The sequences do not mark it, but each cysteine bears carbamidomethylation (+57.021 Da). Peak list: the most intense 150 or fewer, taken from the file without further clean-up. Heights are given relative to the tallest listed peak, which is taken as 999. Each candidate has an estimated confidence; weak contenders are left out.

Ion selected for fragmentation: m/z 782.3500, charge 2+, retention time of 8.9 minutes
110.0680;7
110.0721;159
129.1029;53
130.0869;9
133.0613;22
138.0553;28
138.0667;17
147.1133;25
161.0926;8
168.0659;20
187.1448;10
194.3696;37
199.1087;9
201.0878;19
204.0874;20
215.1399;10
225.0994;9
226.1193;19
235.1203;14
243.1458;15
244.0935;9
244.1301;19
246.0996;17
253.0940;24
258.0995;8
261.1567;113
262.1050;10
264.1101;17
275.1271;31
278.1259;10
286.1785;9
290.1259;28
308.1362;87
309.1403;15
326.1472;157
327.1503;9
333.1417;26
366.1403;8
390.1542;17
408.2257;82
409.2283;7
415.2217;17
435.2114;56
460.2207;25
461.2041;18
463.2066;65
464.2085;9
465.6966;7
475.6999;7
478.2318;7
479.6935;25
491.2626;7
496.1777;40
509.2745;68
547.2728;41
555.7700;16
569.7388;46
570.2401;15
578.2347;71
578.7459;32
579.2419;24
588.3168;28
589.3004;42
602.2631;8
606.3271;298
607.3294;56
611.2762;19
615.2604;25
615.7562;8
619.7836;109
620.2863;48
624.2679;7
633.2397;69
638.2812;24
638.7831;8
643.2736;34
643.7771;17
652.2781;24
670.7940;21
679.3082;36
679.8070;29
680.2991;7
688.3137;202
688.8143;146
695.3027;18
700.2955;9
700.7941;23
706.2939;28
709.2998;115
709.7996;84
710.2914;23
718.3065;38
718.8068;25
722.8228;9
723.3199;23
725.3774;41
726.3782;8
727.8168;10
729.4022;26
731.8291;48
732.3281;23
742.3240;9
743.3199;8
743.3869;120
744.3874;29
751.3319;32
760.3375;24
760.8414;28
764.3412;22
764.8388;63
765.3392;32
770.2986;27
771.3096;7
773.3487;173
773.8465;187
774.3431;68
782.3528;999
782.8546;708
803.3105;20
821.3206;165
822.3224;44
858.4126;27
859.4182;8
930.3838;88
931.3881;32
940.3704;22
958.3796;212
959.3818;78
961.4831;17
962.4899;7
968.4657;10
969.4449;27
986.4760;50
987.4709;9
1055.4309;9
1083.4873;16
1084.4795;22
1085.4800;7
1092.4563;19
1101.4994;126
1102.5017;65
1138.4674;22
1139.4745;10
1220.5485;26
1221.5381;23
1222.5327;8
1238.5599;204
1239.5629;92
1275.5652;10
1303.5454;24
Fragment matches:
147.11 y(1) +K
261.16 y(2) +N
408.23 y(3) +F
509.27 y(4) +T
606.33 y(5) +P
743.39 y(6) +H
858.41 y(7) +D
986.48 y(8) +Q
1101.50 y(9) +D
1238.56 y(10) +H
619.78 y(10)²⁺
688.31 y(11)²⁺ +H
731.83 y(12)²⁺ +S
326.15 b(3) +TSH
463.21 b(4) +H
578.23 b(5) +D
706.29 b(6) +Q
821.32 b(7) +D
958.38 b(8) +H
479.69 b(8)²⁺
1055.43 b(9) +P
578.75 b(10)²⁺ +T
1303.55 b(11) +F
652.28 b(11)²⁺
709.30 b(12)²⁺ +N
129.10 y(1)-H2O
130.09 y(1)-NH3
243.15 y(2)-H2O
244.13 y(2)-NH3
491.26 y(4)-H2O
588.32 y(5)-H2O
589.30 y(5)-NH3
725.38 y(6)-H2O
968.47 y(8)-H2O
969.44 y(8)-NH3
1083.49 y(9)-H2O
1084.48 y(9)-NH3
1220.55 y(10)-H2O
611.28 y(10)-NH3²⁺
679.31 y(11)-H2O²⁺
722.82 y(12)-H2O²⁺
723.32 y(12)-NH3²⁺
308.14 b(3)-H2O
803.31 b(7)-H2O
940.37 b(8)-H2O
1138.47 b(10)-H2O
569.74 b(10)-H2O²⁺
643.27 b(11)-H2O²⁺
700.30 b(12)-H2O²⁺
700.79 b(12)-NH3²⁺
161.09 a(2)
435.21 a(4)
930.38 a(8)
773.35 prec-H2O²⁺
773.85 prec-NH3²⁺
782.35 prec²⁺
199.11 int. PT
225.10 int. SH
235.12 int. HP
244.09 int. DQ
253.09 int. HD
275.13 int. HH
390.15 int. HHD
460.22 int. PTFN
496.18 int. HDQD
110.07 immonium H
309.14 b(3)-H2O iso1
327.15 b(3) iso1
409.23 y(3) iso1
464.21 b(4) iso1
570.24 b(10)-H2O²⁺ iso1
579.24 b(5) iso1
607.33 y(5) iso1
620.29 y(10)²⁺ iso1
643.78 b(11)-H2O²⁺ iso1
679.81 y(11)-H2O²⁺ iso1
688.81 y(11)²⁺ iso1
709.80 b(12)²⁺ iso1
726.38 y(6)-H2O iso1
732.33 y(12)²⁺ iso1
744.39 y(6) iso1
774.34 prec-NH3²⁺ iso1
782.85 prec²⁺ iso1
822.32 b(7) iso1
859.42 y(7) iso1
931.39 a(8) iso1
959.38 b(8) iso1
987.47 y(8) iso1
1085.48 y(9)-NH3 iso1
1102.50 y(9) iso1
1139.47 b(10)-H2O iso1
1239.56 y(10) iso1
Peptide: TSHHDQDHPTFNK, probability 0.99
Modified residues: none
Elemental formula: C66H94N22O23
Precursor mass error: -0.5 ppm
Bond coverage: 12 of 12
Species: Homo sapiens

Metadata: Sample origin: Homo sapiens. Sample details: material: blood plasma; clinical group: obesity; extract: undepleted plasma digest. Ions fragmented via HCD.